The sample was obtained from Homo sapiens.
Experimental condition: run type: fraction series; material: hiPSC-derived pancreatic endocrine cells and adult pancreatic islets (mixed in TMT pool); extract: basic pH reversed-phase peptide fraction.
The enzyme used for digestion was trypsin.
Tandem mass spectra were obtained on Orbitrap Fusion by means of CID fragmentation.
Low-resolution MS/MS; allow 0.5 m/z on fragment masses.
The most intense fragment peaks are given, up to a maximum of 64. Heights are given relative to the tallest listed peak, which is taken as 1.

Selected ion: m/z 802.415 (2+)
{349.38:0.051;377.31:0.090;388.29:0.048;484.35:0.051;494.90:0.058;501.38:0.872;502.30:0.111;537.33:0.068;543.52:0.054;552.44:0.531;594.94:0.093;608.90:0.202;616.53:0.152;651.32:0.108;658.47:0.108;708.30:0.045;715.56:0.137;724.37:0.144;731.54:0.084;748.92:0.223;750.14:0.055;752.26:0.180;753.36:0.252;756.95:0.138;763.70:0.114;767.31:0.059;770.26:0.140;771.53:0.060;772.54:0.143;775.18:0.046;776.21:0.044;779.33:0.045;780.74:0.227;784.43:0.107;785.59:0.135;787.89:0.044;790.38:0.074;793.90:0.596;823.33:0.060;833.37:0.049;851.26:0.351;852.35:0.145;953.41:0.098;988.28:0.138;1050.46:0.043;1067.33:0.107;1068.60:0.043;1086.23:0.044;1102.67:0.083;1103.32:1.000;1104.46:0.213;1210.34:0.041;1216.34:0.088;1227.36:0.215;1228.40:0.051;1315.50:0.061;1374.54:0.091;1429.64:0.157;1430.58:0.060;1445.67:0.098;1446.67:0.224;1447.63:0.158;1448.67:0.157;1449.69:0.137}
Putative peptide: [+229.1629]-FC[+57.0215]NTVHDIVNR (0.99)
Modified residues: a TMT 6/10/11-plex tag on the N-terminus and carbamidomethylation on C2
Elemental formula: C66[13C]4H111N20[15N]O20S
Bond coverage: 10 of 10
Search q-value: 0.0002
Source protein: Cleavage and polyadenylation specificity factor subunit 3 (CPSF3, Q9UKF6)
Protein's organism: Homo sapiens
Observed mass: 1602.815 Da
Order taken from the database: none
Fragment ions: 377.31 -> b(1) or y(6)++ | 388.29 -> y(3) | 484.35 -> y(4)-NH3 | 501.38 -> y(4) | 502.30 -> y(4) 13C | 537.33 -> b(2) | 552.44 -> b(7)++ | 608.90 -> b(8)++ | 651.32 -> b(3) | 658.47 -> b(9)++ | 724.37 -> a(4) | 752.26 -> b(4) | 753.36 -> y(6) | 823.33 -> a(5) | 833.37 -> b(5)-H2O | 851.26 -> b(5) | 953.41 -> y(8) | 988.28 -> b(6) | 1050.46 -> y(9)-NH3 | 1067.33 -> y(9) | 1103.32 -> b(7) | 1104.46 -> b(7) 13C | 1210.34 -> y(10)-NH3 | 1216.34 -> b(8) | 1227.36 -> y(10) | 1228.40 -> y(10) 13C | 1315.50 -> b(9) | 1429.64 -> b(10) | 1430.58 -> b(10) 13C